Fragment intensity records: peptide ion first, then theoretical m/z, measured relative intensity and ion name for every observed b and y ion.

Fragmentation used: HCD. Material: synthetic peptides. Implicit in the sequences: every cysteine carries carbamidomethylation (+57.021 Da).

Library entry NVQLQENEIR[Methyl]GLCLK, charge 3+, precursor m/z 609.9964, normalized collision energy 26
147.113		1.0 (y1+)
214.119		18.0 (b2+)
342.177		12.0 (b3+)
420.228		1.0 (y3+)
437.271		2.0 (y7++)
455.261		3.0 (b4+)
558.813		5.0 (y9++)
590.333		1.0 (y5+)
623.335		15.0 (y10++)
687.364		32.0 (y11++)
743.906		61.0 (y12++)
807.935		100.0 (y13++)
857.469		1.0 (y14++)

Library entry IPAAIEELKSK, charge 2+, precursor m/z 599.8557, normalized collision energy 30
147.113		7.0 (y1+)
211.144		10.0 (b2+)
234.145		7.0 (y2+)
282.181		4.0 (b3+)
353.218		10.0 (b4+)
362.240		2.0 (y3+)
459.269		2.0 (y8++)
466.302		1.0 (b5+)
475.324		3.0 (y4+)
494.787		4.0 (y9++)
543.314		100.0 (y10++)
604.366		3.0 (y5+)
724.388		4.0 (b7+)
733.409		9.0 (y6+)
846.493		10.0 (y7+)
917.530		12.0 (y8+)
988.567		19.0 (y9+)
1085.620		7.0 (y10+)

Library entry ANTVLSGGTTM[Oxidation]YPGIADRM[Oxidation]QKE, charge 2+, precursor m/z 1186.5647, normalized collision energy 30
186.087		19.6 (b2+)
276.155		10.9 (y2+)
287.135		100.0 (b3+)
386.203		65.2 (b4+)
499.287		19.6 (b5+)
586.320		10.9 (b6+)
643.341		28.3 (b7+)
700.362		8.7 (b8+)
707.350		34.8 (y5+)
801.410		6.5 (b9+)
822.377		21.7 (y6+)
865.398		4.3 (y15++)
893.415		34.8 (y7+)
893.909		13.0 (y16++)
902.458		6.5 (b10+)
937.425		17.4 (y17++)
993.967		17.4 (y18++)
1043.501		6.5 (y19++)
1063.520		8.7 (y9+)
1094.025		6.5 (y20++)
1113.038		6.5 (b21++)
1160.573		89.1 (y10+)
1212.557		8.7 (b12+)
1323.636		23.9 (y11+)
1470.672		6.5 (y12+)
1571.719		4.3 (y13+)
1665.779		6.5 (b17+)
1786.810		6.5 (y16+)
1873.842		8.7 (y17+)

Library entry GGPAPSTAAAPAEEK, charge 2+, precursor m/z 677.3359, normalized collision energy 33
147.113		2.0 (y1+)
212.103		100.0 (b3+)
276.155		7.0 (y2+)
283.140		29.0 (b4+)
380.193		4.0 (b5+)
405.198		4.0 (y3+)
467.225		1.0 (b6+)
476.235		2.0 (y4+)
536.269		26.0 (y11++)
568.273		1.0 (b7+)
573.288		69.0 (y5+)
620.314		2.0 (y13++)
644.325		20.0 (y6+)
715.362		16.0 (y7+)
786.399		13.0 (y8+)
887.447		11.0 (y9+)
974.479		13.0 (y10+)
1071.532		64.0 (y11+)
1142.569		4.0 (y12+)

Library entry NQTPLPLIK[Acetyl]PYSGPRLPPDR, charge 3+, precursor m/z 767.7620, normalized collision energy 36
175.119		34.0 (y1+)
243.109		41.0 (b2+)
344.156		13.0 (b3+)
484.251		10.0 (y4+)
579.307		2.0 (y10++)
597.336		3.0 (y5+)
627.833		22.0 (y11++)
712.886		15.0 (y12++)
769.428		18.0 (y13++)
825.970		9.0 (y14++)
874.496		100.0 (y15++)
931.038		10.0 (y16++)
979.565		72.0 (y17++)
1030.089		13.0 (y18++)
1254.659		3.0 (y11+)

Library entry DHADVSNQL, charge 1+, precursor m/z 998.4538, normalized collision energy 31
253.093		53.0 (b2+)
324.130		31.0 (b3+)
439.157		100.0 (b4+)
538.226		75.0 (b5+)
625.258		29.0 (b6+)
739.301		16.0 (b7+)
867.359		22.0 (b8+)

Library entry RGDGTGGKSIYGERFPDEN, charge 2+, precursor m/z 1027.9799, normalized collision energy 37
133.061		2.9 (y1+)
214.130		5.8 (b2+)
329.157		92.8 (b3+)
377.130		1.4 (y3+)
386.178		5.8 (b4+)
474.183		18.8 (y4+)
487.226		2.9 (b5+)
544.247		2.9 (b6+)
601.269		10.1 (b7+)
621.251		7.2 (y5+)
639.807		2.9 (b13++)
717.858		39.1 (b14++)
729.364		8.7 (b8+)
791.392		7.2 (b15++)
816.396		5.8 (b9+)
839.918		5.8 (b16++)
897.432		100.0 (b17++)
929.480		7.2 (b10+)
949.929		4.3 (y18++)
961.953		27.5 (b18++)
963.417		7.2 (y8+)
1092.543		5.8 (b11+)
1126.480		5.8 (y9+)
1149.565		2.9 (b12+)
1239.564		2.9 (y10+)
1278.607		13.0 (b13+)
1326.596		5.8 (y11+)
1454.691		2.9 (y12+)
1726.803		7.2 (y16+)